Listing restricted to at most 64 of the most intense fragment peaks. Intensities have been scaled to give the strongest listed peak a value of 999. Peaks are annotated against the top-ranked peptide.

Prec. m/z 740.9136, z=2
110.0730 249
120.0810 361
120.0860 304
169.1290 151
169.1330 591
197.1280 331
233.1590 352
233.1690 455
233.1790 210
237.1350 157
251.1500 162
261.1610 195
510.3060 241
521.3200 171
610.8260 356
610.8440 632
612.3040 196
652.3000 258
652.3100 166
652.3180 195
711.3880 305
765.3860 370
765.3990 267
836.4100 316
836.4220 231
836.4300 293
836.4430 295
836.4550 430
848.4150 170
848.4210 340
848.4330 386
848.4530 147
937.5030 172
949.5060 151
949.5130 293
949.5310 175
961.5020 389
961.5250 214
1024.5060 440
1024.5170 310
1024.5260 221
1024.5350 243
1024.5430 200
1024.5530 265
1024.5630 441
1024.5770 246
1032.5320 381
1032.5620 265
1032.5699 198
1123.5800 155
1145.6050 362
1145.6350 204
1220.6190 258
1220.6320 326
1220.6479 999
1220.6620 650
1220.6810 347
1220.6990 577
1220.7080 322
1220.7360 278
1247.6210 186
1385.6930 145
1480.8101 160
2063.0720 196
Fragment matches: 510.3060 is y5, 937.5030 is y9, 1024.5430 is y10 +S, 1220.6620 is y12 +PV, 610.8440 is y12++, 261.1610 is b2 +LF, 233.1690 is a2, 1480.8101 is precursor, 110.0730 is immonium H, 120.0810 is immonium F
Peptide: LFPVSEAQVHLALG, fairly high, 90%
Modifications: none | Formula: C69H109N17O19 | Theoretical neutral mass: 1479.8086 Da | Intensity explained: 17% | From protein: Intercellular adhesion molecule 1 (ICAM1, P05362) | Taxon: Homo sapiens | Measured neutral mass: 1479.813 Da | Order taken from the database: L1-F2, P3-V4, E6-V9, H10-G14

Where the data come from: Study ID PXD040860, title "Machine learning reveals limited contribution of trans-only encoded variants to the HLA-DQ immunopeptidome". Source species: Homo sapiens. Sample details: run type: fraction series; strain: IHW09072; material: HLA-homozygous B lymphoblastoid cells; medium: RPMI with 15% fetal bovine serum and sodium pyruvate; extract: HLA-DQ-bound peptides (SPVL3 antibody affinity eluate); fraction: RP-HPLC fraction 24. These peptides were analyzed without prior protease digestion. The data come from TripleTOF 5600.